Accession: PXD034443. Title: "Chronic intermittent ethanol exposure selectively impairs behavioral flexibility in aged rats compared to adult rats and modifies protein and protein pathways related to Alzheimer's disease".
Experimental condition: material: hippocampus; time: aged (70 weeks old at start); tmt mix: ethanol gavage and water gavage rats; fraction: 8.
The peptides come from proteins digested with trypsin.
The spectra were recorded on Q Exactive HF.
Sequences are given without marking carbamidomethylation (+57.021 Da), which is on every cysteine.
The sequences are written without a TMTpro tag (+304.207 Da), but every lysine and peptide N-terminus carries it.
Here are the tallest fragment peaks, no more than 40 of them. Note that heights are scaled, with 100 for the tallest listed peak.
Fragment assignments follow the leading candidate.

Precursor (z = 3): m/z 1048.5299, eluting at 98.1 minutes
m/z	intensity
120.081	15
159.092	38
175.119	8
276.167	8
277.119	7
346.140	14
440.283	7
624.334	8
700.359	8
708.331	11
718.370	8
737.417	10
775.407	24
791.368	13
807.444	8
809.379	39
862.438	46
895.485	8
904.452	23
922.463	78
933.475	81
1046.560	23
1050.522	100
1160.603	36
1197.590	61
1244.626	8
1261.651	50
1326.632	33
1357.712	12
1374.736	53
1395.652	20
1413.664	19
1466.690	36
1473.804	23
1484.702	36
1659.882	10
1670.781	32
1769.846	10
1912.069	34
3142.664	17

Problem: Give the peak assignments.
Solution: 175.119 = y1 | 276.167 = y2 | 775.407 = y7 | 862.438 = y8 | 933.475 = y9 | 1046.560 = y10 | 1160.603 = y11 | 1261.651 = y12 | 1374.736 = y13 | 1473.804 = y14 | 1659.882 = y15 | 708.331 = b3 | 809.379 = b4 | 922.463 = b5 | 1050.522 = b6 | 1197.590 = b7 | 1326.632 = b8 | 1413.664 = b9 | 1484.702 = b10 | 1670.781 = b11 | 1769.846 = b12 | 1244.626 = y12-NH3 | 1357.712 = y13-NH3 | 791.368 = b4-H2O | 904.452 = b5-H2O | 1395.652 = b9-H2O | 1466.690 = b10-H2O | 277.119 = internal-FE | 120.081 = immonium F | 159.092 = immonium W

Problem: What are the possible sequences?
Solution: ENCTLQFESAWVLTNIASGNSLQTR (confidence 0.99)

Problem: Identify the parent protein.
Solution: Importin subunit alpha-5 (Kpna1, P83953), residues 139 to 163.

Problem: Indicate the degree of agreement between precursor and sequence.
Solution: Using the theoretical m/z of 1048.5299, one obtains an error of 0.0 ppm.

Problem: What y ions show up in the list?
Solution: y1, y2, y7, y8, y9, y10, y11, y12, y13, y14 and y15.

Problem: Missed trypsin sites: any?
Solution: No missed sites.